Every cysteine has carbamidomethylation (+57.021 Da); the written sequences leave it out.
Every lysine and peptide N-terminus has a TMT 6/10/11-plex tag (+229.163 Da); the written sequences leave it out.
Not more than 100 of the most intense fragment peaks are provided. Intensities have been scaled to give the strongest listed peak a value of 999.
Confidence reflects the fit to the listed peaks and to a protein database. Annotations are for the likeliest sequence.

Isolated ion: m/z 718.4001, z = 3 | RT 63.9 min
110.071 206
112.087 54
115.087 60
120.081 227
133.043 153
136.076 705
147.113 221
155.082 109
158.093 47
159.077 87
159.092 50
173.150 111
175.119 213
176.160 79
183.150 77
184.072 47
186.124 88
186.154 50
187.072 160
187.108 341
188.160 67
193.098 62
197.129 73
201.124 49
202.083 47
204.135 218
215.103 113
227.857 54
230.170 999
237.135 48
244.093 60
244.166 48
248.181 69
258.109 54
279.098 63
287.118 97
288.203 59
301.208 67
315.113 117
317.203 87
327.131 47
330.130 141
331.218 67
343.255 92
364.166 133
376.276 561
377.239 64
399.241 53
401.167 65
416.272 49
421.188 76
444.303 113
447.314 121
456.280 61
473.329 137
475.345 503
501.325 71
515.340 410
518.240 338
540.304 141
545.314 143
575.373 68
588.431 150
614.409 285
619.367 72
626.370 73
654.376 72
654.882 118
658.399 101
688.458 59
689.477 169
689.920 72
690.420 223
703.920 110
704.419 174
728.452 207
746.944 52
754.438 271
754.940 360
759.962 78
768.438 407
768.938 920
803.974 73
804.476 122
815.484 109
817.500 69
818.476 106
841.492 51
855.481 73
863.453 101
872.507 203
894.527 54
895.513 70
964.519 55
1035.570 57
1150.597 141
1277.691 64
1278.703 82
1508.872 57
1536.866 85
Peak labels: {"376.276": "y1", "475.345": "y2", "588.431": "y3", "689.477": "y4", "331.218": "b1", "444.303": "b2", "515.340": "b3", "614.409": "b4", "728.452": "b5", "815.484": "b6", "872.507": "b7", "1035.570": "b8", "1150.597": "b9", "855.481": "b7-17", "136.076": "immonium Y", "230.170": "intact tag"}
Ranking:
- TLAVNSGYDAQDTIVK [99%]
Calculated mass: 2152.1781 Da
Mass error: +0.2 ppm
Backbone bonds with an ion: 13 of 15
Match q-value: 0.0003
Protein match: Chaperonin containing TCP1 subunit 6 (CCT6, Q9VXQ5)
Taxon: Drosophila melanogaster
Stretches of unproven order: A10-D12

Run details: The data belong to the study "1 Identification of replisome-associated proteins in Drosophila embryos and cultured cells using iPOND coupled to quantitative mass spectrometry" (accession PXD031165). Sample: Drosophila melanogaster. Conditions of this sample: extract: iPOND streptavidin pull-down of EdU-labelled nascent chromatin; multiplexed conditions: EdU pulse and thymidine chase replicates. For digestion, trypsin was used. For these spectra the fragmentation method was HCD.